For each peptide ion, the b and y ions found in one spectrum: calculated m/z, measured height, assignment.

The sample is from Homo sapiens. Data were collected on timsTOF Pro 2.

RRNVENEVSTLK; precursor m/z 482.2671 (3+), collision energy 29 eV
313.210 23 b2
328.185 68 b5^2
361.245 57 y3
385.207 58 b6^2
449.728 63 b7^2
499.262 49 b8^2
542.778 56 b9^2
593.302 100 b10^2
649.844 83 b11^2
655.363 35 b5
790.430 5 y7
898.449 5 b7
919.473 38 y8

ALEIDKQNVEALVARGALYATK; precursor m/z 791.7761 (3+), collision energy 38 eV
314.171 87 b3
525.309 66 y10^2
606.317 100 b11^2
662.859 55 b12^2
670.377 31 b6
731.425 46 y14^2
788.446 35 y15^2
798.436 43 b7
852.476 57 y16^2
879.505 46 y8
912.479 38 b8
916.523 39 y17^2
946.534 35 b18^2
950.542 46 y9
974.037 50 y18^2
1011.547 87 b9
1028.065 62 b19^2
1030.579 56 y19^2
1063.584 51 b20^2
1095.100 42 y20^2
1114.108 58 b21^2
1233.731 51 y12

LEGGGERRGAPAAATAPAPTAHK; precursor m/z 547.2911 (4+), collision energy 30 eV
243.134 32 b2
284.172 23 y2
355.209 24 y3
361.203 49 y7^2
396.722 19 y8^2
456.257 34 y4
492.254 29 b10^2
518.283 44 y11^2
553.309 75 y5
576.299 18 b12^2
611.818 79 b13^2
624.346 43 y6
647.337 69 b14^2
697.860 32 b15^2
699.342 14 b7
721.399 100 y7
733.379 87 b16^2
781.905 34 b17^2
792.436 18 y8
817.424 20 b18^2
893.484 24 y9
951.993 21 b21^2
964.521 23 y10

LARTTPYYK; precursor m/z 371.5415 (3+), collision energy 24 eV
285.650 45 y4^2
310.176 62 y2
341.230 22 b3
442.277 39 b4
464.748 56 y7^2
473.239 38 y3
500.267 100 y8^2
543.325 69 b5
570.292 97 y4
803.441 60 b7

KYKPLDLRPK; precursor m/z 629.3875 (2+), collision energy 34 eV
244.166 11 y2
292.166 11 b2
400.267 10 y3
420.261 11 b3
513.351 10 y4
517.313 9 b4
628.378 11 y5
630.397 30 b5
741.462 18 y6
745.424 16 b6
838.515 100 y7
858.508 6 b7
966.609 12 y8
1014.609 4 b8
1129.673 10 y9

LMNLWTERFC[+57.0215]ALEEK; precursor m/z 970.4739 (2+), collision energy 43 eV
276.155 45 y2
359.175 100 b3
518.282 65 y4
589.319 35 y5
749.350 57 y6
759.386 42 b6
1044.530 70 b8
1052.519 41 y8
1282.610 45 y10
1468.689 8 y11
1664.792 47 b13

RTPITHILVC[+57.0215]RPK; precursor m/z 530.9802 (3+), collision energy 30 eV
244.166 48 y2
353.703 92 b6^2
386.729 28 y6^2
400.267 52 y3
410.245 54 b7^2
443.271 22 y7^2
466.787 34 b8^2
468.293 36 b4
516.322 35 b9^2
560.297 29 y4
562.324 47 y9^2
569.341 12 b5
659.366 38 y5
667.392 42 y11^2
674.388 50 b11^2
706.399 69 b6
717.916 30 y12^2
772.450 100 y6
819.484 22 b7
885.534 21 y7
1022.593 14 y8

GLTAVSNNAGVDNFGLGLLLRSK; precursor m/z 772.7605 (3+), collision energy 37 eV
272.160 44 b3
343.198 49 b4
393.763 44 y7^2
442.266 35 b5
450.305 28 y8^2
503.330 32 y4
529.298 24 b6
616.414 32 y5
666.885 38 y12^2
729.498 36 y6
744.930 41 y14^2
780.449 59 y15^2
786.520 21 y7
837.470 26 y16^2
885.442 32 b10
894.492 42 y17^2
899.604 22 y8
938.008 100 y18^2
956.625 20 y9
987.542 19 y19^2
1023.061 68 y20^2
1073.584 29 y21^2
1099.538 47 b12
1103.693 29 y10
1213.581 20 b13
1217.736 8 y11
1332.763 17 y12
1488.853 31 y14

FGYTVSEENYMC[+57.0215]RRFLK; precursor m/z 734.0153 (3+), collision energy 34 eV
368.160 15 b3
469.208 11 b4
505.773 20 y7^2
563.366 23 y4
655.309 11 b6
708.847 17 y10^2
773.369 20 y11^2
816.885 100 y12^2
819.340 2 b13^2
866.419 52 y13^2
897.390 9 b14^2
916.943 37 y14^2
998.474 18 y15^2
1026.985 17 y16^2
1027.437 17 b9
1027.467 13 b16^2

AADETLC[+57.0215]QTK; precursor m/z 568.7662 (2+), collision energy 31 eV
248.160 33 y2
258.108 45 b3
387.151 57 b4
536.250 51 y4
601.283 32 b6
649.334 100 y5
750.381 62 y6
879.424 85 y7
994.451 98 y8
1065.488 34 y9